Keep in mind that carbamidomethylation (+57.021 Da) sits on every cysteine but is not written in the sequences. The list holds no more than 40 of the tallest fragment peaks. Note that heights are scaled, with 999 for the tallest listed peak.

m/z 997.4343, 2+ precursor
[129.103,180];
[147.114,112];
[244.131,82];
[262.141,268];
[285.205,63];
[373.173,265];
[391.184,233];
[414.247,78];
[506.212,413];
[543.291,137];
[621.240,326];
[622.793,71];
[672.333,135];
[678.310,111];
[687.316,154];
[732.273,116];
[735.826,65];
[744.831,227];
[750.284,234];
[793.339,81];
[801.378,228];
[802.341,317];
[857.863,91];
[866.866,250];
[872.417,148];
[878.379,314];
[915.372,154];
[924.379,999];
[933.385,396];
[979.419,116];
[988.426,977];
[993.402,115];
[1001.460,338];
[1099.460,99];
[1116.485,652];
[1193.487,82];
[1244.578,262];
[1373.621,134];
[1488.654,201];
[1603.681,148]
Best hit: RKEEEEAEDKEDDEDK 99%
PTMs: none
Elemental formula: C78H124N22O39
Theoretical neutral mass: 1992.8396 Da
Mass error: +7.2 ppm
Matched intensity: 95%
Taxon: Homo sapiens
Annotation:
129.103	y(1)-18
147.114	y(1)
244.131	y(2)-18
262.141	y(2)
285.205	b(2)
373.173	y(3)-18
391.184	y(3)
414.247	b(3)
506.212	y(4)
543.291	b(4)
621.240	y(5)
622.793	b(10)(2+)
672.333	b(5)
678.310	b(11)-18(2+)
687.316	b(11)(2+)
732.273	y(6)-18
735.826	b(12)-18(2+)
744.831	b(12)(2+)
750.284	y(6)
793.339	b(13)-18(2+)
801.378	b(6)
802.341	b(13)(2+)
857.863	b(14)-18(2+)
866.866	b(14)(2+)
872.417	b(7)
878.379	y(7)
915.372	b(15)-18(2+)
924.379	b(15)(2+)
988.426	prec-18(2+)
993.402	y(8)
1001.460	b(8)
1099.460	b(9)-17
1116.485	b(9)
1193.487	y(10)
1244.578	b(10)
1373.621	b(11)
1488.654	b(12)
1603.681	b(13)

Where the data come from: Sample source (organism): Homo sapiens. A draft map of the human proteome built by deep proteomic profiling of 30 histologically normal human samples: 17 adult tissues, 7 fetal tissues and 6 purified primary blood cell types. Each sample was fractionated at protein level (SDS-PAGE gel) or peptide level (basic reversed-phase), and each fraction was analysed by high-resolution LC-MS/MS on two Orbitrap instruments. Sample conditions: clinical group: histologically normal; time: adult; material: liver; extract: basic reversed-phase peptide fractionation; method: basic reversed-phase fractionation, LTQ Orbitrap Velos; fraction: 07. The protease here was trypsin. Fragmentation | HCD.